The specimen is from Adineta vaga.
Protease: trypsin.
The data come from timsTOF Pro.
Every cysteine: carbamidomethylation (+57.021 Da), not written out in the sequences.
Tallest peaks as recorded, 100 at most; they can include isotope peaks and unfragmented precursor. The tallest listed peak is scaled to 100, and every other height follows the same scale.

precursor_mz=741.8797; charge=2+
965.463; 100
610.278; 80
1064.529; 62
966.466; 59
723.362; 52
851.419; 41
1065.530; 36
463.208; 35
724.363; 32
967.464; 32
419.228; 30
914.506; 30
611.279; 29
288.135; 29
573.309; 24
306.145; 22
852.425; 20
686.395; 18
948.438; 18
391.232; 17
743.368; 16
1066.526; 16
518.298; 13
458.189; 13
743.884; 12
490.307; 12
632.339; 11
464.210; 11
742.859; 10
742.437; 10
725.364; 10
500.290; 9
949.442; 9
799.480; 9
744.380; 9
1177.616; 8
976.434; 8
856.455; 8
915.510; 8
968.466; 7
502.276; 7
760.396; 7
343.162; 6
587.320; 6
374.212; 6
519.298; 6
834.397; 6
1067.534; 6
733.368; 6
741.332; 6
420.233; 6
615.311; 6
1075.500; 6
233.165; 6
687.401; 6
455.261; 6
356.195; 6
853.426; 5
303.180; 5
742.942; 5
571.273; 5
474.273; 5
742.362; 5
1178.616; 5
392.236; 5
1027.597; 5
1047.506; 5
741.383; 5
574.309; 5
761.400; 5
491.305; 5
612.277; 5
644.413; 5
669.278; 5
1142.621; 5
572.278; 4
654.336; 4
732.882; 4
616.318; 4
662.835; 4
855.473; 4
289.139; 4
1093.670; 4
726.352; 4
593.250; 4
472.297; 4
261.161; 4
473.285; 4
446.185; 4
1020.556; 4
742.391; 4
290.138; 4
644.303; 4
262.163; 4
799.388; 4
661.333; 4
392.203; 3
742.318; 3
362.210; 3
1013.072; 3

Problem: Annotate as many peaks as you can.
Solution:
303.18,y2 +QR
463.21,y3 +C
610.28,y4 +F
723.36,y5 +I
851.42,y6 +Q
965.46,y7 +N
1064.53,y8 +V
1177.62,y9 +L
662.84,y10²⁺ +F
306.15,b3 +GTF
419.23,b4 +L
518.30,b5 +V
632.34,b6 +N
760.40,b7 +Q
1020.56,b9 +IF
446.19,y3-NH3
593.25,y4-NH3
834.40,y6-NH3
948.44,y7-NH3
1047.51,y8-NH3
654.34,y10-NH3²⁺
288.14,b3-H2O
500.29,b5-H2O
615.31,b6-NH3
855.47,b8-H2O
856.46,b8-NH3
391.23,a4
732.88,precursor-H2O²⁺
733.37,precursor-NH3²⁺
233.17,internal-FL-CO
261.16,internal-FL
356.20,internal-NQI
362.21,internal-TFL
455.26,internal-LVNQ
474.27,internal-FLVN
289.14,b3-H2O M+1
392.24,a4 M+1
420.23,b4 M+1
464.21,y3 M+1
519.30,b5 M+1
611.28,y4 M+1
616.32,b6-NH3 M+1
724.36,y5 M+1
725.36,y5 M+2
761.40,b7 M+1
852.43,y6 M+1
853.43,y6 M+2
949.44,y7-NH3 M+1
966.47,y7 M+1
967.46,y7 M+2
968.47,y7 M+3
1065.53,y8 M+1
1066.53,y8 M+2
1067.53,y8 M+3
1178.62,y9 M+1

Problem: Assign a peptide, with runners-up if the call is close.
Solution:
#1 GTFLVNQIFCQR (secure, 99%)

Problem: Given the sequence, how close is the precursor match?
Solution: Referenced to the computed m/z of 741.8797, the error is 0.0 ppm.

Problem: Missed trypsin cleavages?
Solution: None.

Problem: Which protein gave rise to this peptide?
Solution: (3R)-3-hydroxyacyl-CoA dehydrogenase (EDS130_LOCUS7262, A0A813W526, Adineta ricciae), residues 1031 to 1042 (other genes whose proteins hold it: 2).